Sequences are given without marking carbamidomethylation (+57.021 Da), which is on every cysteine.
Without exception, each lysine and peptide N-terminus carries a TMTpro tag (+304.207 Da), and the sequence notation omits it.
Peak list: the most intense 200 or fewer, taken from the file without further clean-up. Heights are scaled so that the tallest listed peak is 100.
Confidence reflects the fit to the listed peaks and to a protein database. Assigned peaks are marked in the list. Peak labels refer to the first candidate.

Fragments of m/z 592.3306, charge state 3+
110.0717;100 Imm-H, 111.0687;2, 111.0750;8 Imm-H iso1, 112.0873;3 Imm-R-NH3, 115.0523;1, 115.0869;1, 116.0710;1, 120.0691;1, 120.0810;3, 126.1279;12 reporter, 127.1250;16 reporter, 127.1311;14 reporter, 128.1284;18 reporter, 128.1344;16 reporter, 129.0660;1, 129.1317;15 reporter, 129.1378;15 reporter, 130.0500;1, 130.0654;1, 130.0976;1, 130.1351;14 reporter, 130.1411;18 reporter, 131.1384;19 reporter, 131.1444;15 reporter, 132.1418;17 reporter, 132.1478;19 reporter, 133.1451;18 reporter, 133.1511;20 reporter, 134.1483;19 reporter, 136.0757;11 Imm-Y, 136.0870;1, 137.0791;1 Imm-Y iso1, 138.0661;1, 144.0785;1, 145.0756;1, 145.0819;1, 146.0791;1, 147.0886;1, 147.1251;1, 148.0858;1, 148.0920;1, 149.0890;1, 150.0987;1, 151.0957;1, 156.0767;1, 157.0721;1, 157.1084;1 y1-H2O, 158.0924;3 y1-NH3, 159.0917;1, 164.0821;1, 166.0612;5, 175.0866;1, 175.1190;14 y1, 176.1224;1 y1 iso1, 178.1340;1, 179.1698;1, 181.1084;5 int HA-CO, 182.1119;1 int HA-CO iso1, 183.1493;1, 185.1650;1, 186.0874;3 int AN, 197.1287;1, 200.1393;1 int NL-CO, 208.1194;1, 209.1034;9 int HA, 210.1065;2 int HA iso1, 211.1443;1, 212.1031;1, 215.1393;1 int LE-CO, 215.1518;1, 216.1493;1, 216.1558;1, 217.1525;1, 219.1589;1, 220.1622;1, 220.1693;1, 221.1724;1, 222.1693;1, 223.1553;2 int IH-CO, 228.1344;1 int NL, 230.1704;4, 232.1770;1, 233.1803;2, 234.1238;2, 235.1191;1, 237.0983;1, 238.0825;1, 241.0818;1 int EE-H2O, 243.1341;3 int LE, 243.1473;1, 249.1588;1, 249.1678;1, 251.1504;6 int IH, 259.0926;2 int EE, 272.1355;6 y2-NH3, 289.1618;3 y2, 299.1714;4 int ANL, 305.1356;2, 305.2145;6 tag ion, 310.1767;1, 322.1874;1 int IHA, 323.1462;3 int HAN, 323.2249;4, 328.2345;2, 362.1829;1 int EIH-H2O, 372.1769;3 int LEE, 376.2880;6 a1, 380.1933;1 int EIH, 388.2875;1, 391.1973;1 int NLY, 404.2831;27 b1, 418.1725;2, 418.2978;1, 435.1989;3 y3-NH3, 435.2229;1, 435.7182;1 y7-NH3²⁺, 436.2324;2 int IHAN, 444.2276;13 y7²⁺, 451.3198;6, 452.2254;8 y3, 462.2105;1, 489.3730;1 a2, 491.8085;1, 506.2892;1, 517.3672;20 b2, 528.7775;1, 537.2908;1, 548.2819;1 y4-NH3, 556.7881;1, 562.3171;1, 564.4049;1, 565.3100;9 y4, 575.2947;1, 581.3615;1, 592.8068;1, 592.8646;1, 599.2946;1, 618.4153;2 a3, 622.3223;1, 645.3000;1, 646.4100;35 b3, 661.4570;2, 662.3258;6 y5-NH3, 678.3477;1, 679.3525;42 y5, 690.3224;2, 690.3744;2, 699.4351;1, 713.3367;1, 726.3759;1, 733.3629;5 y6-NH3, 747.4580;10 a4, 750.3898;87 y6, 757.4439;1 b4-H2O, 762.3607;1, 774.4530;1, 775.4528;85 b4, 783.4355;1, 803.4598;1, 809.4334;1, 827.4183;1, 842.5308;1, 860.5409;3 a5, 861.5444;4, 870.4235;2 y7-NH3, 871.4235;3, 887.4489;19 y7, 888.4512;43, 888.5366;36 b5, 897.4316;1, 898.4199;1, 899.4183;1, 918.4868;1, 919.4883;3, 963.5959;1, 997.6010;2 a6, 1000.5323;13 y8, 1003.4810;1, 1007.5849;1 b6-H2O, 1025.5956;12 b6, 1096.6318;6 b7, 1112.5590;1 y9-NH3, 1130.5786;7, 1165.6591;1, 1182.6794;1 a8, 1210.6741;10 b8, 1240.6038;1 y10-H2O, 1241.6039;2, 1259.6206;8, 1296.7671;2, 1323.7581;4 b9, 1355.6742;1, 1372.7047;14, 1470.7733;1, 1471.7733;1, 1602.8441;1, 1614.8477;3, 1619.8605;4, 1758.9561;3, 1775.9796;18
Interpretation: VLEEIHANLYNR - 99%
Molecular formula: C73[13C]7H128N20[15N]2O23
Precursor mass error: +0.1 ppm
Intensity explained: 81%
Backbone bonds with an ion: 11 of 11
Measured neutral mass: 1773.970 Da

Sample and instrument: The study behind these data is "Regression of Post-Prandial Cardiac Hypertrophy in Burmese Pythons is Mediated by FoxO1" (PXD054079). The biological source of the sample is Python bivittatus. Sample conditions: material: heart ventricle tissue; mixed: pooled feeding timepoints (TMT multiplex). Digestion protease: trypsin. The instrument in this experiment was Q Exactive HF-X. Fragments with a clear isotope pattern were recalculated as singly charged ions.